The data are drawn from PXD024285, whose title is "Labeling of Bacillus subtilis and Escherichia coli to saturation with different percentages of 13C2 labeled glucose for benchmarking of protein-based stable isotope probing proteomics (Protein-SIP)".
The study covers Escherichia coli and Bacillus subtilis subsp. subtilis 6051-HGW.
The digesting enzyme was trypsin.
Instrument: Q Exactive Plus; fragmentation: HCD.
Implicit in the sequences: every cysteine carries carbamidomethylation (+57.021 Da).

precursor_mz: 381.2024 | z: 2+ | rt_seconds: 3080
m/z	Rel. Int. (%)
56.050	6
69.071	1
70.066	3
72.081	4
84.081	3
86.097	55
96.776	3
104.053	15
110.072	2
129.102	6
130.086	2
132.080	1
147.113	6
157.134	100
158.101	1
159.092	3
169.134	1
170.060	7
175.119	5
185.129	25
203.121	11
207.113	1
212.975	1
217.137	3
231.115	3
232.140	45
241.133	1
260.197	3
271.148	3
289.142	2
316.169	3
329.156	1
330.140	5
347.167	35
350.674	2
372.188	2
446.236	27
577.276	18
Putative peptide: ALMAEAR, 55%
Fragment matches:
m/z 175.119: y1
m/z 446.236: y4
m/z 577.276: y5
m/z 289.142: y5 2+
m/z 185.129: b2
m/z 316.169: b3
m/z 157.134: a2
m/z 86.097: imm. L/I
m/z 104.053: imm. M